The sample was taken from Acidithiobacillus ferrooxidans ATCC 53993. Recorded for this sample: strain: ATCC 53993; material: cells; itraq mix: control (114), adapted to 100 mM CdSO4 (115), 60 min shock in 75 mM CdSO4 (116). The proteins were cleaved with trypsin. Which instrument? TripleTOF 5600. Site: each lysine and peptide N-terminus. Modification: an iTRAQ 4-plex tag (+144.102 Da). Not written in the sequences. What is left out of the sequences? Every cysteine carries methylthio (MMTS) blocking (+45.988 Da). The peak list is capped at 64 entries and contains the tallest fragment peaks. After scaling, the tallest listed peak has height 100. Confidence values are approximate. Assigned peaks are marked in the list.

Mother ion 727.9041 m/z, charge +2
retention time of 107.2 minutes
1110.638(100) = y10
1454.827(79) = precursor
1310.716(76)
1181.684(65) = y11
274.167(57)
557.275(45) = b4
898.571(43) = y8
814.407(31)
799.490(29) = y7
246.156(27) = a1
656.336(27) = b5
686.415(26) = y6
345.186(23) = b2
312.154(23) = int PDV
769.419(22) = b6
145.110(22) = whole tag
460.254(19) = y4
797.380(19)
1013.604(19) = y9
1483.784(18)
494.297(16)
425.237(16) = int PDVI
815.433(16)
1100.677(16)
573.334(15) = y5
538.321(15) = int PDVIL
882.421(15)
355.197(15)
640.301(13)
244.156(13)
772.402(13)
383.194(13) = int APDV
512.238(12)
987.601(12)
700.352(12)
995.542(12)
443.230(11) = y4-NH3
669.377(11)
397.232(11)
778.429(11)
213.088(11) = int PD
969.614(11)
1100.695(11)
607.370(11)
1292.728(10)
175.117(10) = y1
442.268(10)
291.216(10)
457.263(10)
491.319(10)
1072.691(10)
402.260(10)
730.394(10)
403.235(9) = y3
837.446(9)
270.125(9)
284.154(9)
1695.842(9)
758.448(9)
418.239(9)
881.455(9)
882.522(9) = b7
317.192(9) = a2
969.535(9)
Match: EAPDVILIGEVR (high, 99%)
PTMs: only the fixed ones | Formula: C62[13C]3H111N16[15N]O20 | Precursor mass error: -22.4 ppm | Bonds covered: 10 of 11 | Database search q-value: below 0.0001